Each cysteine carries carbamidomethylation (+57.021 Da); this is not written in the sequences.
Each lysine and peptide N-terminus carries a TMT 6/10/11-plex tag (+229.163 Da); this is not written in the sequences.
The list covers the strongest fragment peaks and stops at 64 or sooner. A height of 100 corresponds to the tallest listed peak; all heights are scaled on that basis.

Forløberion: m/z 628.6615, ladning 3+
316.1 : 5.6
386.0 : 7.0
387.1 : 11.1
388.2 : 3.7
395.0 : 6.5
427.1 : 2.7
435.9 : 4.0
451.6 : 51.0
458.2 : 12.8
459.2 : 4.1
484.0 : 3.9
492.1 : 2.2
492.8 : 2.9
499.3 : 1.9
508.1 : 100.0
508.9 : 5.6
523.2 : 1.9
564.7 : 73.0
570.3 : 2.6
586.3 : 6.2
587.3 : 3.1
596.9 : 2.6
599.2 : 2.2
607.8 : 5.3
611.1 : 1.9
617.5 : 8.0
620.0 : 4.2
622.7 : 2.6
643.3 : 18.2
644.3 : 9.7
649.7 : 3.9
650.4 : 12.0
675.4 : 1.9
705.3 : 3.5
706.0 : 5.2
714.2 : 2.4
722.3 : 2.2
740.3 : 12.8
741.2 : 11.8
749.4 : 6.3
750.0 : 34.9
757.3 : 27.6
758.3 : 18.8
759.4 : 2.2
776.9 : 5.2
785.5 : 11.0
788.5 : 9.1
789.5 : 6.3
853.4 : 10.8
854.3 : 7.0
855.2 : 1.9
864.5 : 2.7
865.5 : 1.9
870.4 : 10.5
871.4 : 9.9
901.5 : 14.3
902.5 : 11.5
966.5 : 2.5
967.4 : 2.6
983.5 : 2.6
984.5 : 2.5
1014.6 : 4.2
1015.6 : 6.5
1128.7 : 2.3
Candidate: CSPTLLLLNGQAACH
Probability correct: 99%
Mods: only the fixed ones | Theoretical neutral mass: 1882.9596 Da | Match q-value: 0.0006 | Observed mass: 1882.963 Da | Termini: one end was not made by the enzyme
Fragment assignments:
mz,ion
316.1,y2
387.1,y3
388.2,y3 iso1
435.9,y8 2+
451.6,b6 2+
458.2,y4
508.1,b7 2+
564.7,b8 2+
586.3,y5
587.3,y5 iso1
643.3,y6
644.3,y6 iso1
650.4,b10 2+
675.4,b4
740.3,y7-NH3 or b12-H2O 2+
749.4,b12 2+
757.3,y7
788.5,b5
853.4,y8-NH3
854.3,y8-NH3 iso1
870.4,y8
901.5,b6
966.5,y9-NH3
983.5,y9
1014.6,b7

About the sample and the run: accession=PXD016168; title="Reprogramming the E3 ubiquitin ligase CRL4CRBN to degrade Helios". Material from Homo sapiens was analysed. Experimental condition: run type: fraction series; strain: Jurkat; material: cells; health: T-cell acute lymphoblastic leukemia cell line; time: 4 hours; tmt channels: vehicle (DMSO) x3, ALV1 1 µM, ALV2 1 µM; fraction: 8. Protein cleavage by trypsin. Mass spectrometer Orbitrap Fusion Lumos, fragmentation CID. The fragment scans are low resolution (about ±0.5 m/z).